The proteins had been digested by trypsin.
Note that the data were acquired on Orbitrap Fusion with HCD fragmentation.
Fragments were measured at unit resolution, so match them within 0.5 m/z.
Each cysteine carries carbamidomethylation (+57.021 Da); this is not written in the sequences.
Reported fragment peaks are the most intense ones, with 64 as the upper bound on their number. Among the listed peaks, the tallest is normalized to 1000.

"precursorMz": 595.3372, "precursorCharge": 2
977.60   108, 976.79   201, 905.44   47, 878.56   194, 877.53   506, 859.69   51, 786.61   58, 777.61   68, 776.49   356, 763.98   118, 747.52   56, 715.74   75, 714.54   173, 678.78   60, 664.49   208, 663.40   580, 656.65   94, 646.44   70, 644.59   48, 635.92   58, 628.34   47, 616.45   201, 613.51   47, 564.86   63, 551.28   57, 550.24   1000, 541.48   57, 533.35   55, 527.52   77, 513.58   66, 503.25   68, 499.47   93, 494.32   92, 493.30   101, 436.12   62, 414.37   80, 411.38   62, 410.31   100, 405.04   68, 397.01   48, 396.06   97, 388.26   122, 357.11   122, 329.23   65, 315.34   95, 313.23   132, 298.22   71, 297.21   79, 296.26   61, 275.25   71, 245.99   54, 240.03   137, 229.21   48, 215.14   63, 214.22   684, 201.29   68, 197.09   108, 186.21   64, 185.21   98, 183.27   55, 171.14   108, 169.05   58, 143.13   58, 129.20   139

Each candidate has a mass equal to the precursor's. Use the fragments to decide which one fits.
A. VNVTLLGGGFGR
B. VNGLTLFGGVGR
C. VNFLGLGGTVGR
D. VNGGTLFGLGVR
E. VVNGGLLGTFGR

The answer is A, VNVTLLGGGFGR.

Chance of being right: 99%
Annotated peaks:
* 197.09 = b2-NH3
* 214.22 = b2 or y2-H2O
* 296.26 = b3-NH3
* 313.23 = b3
* 414.37 = b4
* 436.12 = y4
* 493.30 = y5
* 533.35 = y6-NH3
* 550.24 = y6
* 551.28 = y6 isotope
* 646.44 = y7-NH3
* 663.40 = y7
* 664.49 = y7 isotope
* 776.49 = y8
* 777.61 = y8 isotope
* 877.53 = y9
* 878.56 = y9 isotope
* 976.79 = y10
* 977.60 = y10 isotope